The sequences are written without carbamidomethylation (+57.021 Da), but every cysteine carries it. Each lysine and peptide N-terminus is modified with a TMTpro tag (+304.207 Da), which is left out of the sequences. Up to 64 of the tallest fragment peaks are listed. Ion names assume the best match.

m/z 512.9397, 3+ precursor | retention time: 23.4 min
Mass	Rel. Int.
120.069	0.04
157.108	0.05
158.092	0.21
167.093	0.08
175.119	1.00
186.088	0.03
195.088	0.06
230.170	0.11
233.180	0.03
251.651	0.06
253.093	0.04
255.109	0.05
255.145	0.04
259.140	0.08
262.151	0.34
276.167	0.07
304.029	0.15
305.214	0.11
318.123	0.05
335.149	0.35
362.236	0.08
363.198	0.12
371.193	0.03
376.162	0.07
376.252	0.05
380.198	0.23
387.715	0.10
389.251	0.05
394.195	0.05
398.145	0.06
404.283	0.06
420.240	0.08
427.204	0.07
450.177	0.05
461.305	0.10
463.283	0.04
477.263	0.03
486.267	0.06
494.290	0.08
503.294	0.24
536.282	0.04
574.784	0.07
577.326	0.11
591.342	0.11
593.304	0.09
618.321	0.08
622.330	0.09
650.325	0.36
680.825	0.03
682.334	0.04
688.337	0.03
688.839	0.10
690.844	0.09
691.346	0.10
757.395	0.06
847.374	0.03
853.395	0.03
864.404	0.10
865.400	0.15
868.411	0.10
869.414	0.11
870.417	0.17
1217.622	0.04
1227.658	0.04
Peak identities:
  157.108 y1-H2O
  158.092 y1-NH3
  175.119 y1
  259.140 y2-NH3
  276.167 y2
  305.214 intact tag
  362.236 b1
  387.715 y6++
  389.251 y3
  463.283 b2
  486.267 y4-NH3
  503.294 y4
  574.784 b8++
  577.326 b3
  618.321 y5
  757.395 y6-NH3
Hits:
- GTNADRDNLTR (confidence 0.99)
Formula: C55[13C]7H106N20[15N]2O23
Calculated mass: 1535.7977 Da
Error: -0.3 ppm
Explained intensity: 35%
Bond coverage: 9 of 10
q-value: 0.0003
From protein: Caspase-6 (Casp6, Q6AZ23)
Protein positions: 49-59
Taxon: Rattus norvegicus
Order not shown by the fragments: A4-D5

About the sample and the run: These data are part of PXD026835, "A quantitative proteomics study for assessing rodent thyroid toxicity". The analysed material came from Rattus norvegicus. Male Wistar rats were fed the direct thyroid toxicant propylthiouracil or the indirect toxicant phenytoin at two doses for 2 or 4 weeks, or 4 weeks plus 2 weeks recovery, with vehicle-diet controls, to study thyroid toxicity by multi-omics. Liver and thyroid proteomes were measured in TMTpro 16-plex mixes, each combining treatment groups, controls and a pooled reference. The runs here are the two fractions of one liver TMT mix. Sample details: strain: Wistar (RjHan:WI), male; material: liver; fraction: 2. Digestion enzyme: trypsin. Instrument: Q Exactive HF, HCD.